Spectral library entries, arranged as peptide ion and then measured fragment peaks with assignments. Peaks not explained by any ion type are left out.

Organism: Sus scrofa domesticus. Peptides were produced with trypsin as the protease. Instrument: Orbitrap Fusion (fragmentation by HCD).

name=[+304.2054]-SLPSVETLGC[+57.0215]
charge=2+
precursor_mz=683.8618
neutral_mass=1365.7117
#M/Z  INTENSITY (%)  label
133.043  19.3  Imm-C(cam)
157.097  4.6  int(PS-CO)
167.082  10.4  int(PS-H2O)
179.049  100.0  y1
185.093  8.0  int(PS)
187.144  10.6  int(TL-CO)
215.140  5.0  int(TL)
218.060  5.7  y2-H2O
229.119  4.0  int(VE)
236.070  86.4  y2
266.150  7.3  int(PSV-H2O)
284.160  3.9  int(PSV)
349.153  6.0  y3
392.240  60.8  b1
413.203  8.2  int(PSVE)
477.329  25.6  a2
487.314  33.5  b2-H2O
505.325  88.2  b2
661.417  5.3  a4
671.400  32.3  b4-H2O
689.410  36.4  b4
760.483  13.1  a5
770.469  8.7  b5-H2O
788.478  23.6  b5
889.528  4.5  a6
917.521  29.1  b6
990.574  3.6  a7
1000.558  24.5  b7-H2O
1018.567  13.0  b7
Reliability: firm, 99%

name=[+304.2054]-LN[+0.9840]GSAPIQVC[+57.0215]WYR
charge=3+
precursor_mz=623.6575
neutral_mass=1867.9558
#M/Z  INTENSITY (%)  label
133.043  10.6  Imm-C(cam)
136.076  31.2  Imm-Y
158.094  7.6  y1-NH3
159.092  15.7  Imm-W
169.097  8.1  int(AP)
175.119  45.0  y1
183.149  68.9  int(PI-CO)
211.144  23.0  int(PI)
260.107  7.7  int(VC[+57.0215])
319.123  13.3  int(C[+57.0215]W-CO)
321.154  12.9  y2-NH3
338.183  21.0  y2
339.203  26.9  int(PIQ)
347.116  11.0  int(C[+57.0215]W)
418.292  50.3  b1
524.261  22.1  y3
533.318  51.9  b2
590.341  26.2  b3
659.362  73.8  b4-H2O
667.256  9.2  y4-NH3
677.373  64.4  b4
684.292  56.4  y4
720.415  28.7  a5
730.399  31.5  b5-H2O
748.410  100.0  b5
783.360  58.0  y5
894.393  27.8  y6-NH3
911.420  80.6  y6
958.547  10.9  b7
1024.505  28.2  y7
1121.556  34.8  y8
Reliability: firm, 99%

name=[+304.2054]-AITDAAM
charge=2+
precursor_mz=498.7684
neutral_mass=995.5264
#M/Z  INTENSITY (%)  label
150.059  67.2  y1
221.095  13.1  y2
348.249  5.3  a1
376.245  100.0  b1
461.338  7.4  a2
489.329  38.3  b2
572.368  7.2  b3-H2O
590.377  6.3  b3
687.396  5.2  b4-H2O
705.404  86.0  b4
776.441  19.4  b5
Reliability: firm, 98%

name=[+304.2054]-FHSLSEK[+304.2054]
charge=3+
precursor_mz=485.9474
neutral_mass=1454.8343
#M/Z  INTENSITY (%)  label
295.172  37.2  b2^2
329.682  29.9  b3-H2O^2
338.688  28.4  b3^2
424.282  22.0  a1
429.740  4.1  b5-H2O^2
451.316  56.2  y1
452.275  100.0  b1
561.342  6.5  a2
562.348  7.1  y2-H2O
580.358  9.1  y2
589.336  6.7  b2
658.356  3.8  b3-H2O
667.390  18.3  y3
780.473  4.4  y4
867.507  3.8  y5
Reliability: firm, 99%

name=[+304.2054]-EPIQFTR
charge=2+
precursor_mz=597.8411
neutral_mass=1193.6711
#M/Z  INTENSITY (%)  label
158.093  18.0  y1-NH3
175.119  86.6  y1
406.261  15.4  a1
434.251  69.2  b1
551.298  17.4  y4
761.433  100.0  y6
Reliability: good, 85%

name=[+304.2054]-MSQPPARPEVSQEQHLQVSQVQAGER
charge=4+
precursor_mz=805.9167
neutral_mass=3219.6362
#M/Z  INTENSITY (%)  label
110.071  100.0  Imm-H
175.119  30.6  y1
304.164  31.3  y2
436.247  26.5  b1
560.273  14.3  y5
651.337  37.9  b3
659.344  18.1  y6
669.670  23.5  b15^3
676.370  18.4  y12^2
699.380  15.6  b10^2
742.886  16.5  b11^2
750.047  16.0  b17^3
787.407  17.6  y7
857.448  19.4  y23^3
871.443  57.8  b13^2
874.437  77.0  y8
935.473  95.4  b14^2
973.503  67.0  y9
1084.540  19.8  y10-NH3
1101.565  84.4  y10
1214.651  37.2  y11
Reliability: firm, 99%